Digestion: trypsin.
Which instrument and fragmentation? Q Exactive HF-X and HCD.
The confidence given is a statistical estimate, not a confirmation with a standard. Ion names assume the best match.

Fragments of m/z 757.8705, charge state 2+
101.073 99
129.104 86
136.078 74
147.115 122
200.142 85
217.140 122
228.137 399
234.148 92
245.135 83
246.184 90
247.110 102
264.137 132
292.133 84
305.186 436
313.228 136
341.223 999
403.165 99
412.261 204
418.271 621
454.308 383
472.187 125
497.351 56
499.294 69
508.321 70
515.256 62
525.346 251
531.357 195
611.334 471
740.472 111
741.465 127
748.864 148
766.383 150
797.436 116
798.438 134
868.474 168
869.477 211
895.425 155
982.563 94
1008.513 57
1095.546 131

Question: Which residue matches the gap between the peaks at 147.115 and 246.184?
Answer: Subtraction gives 99.069, which matches the residue mass of valine (V) (99.068).

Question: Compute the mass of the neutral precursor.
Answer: From (m/z − 1.00728) × 2 we get 1513.726 Da.

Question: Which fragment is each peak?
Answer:
  147.12 y1
  246.18 y2
  766.38 y7
  895.43 y8
  1008.51 y9
  1095.55 y10
  292.13 b2
  129.10 y1-H2O
  403.17 b3-NH3
  101.07 a1
  264.14 a2
  748.86 p-H2O 2+
  136.08 imm Y

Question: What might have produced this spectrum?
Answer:
  QYQSLEGSFNDVK	0.99

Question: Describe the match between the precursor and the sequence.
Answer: m/z (calc) = 757.8597; error = +14.2 ppm.

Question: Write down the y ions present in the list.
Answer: y1, y2, y7, y8, y9 and y10.

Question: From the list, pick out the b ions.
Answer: b2.

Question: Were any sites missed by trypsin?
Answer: No.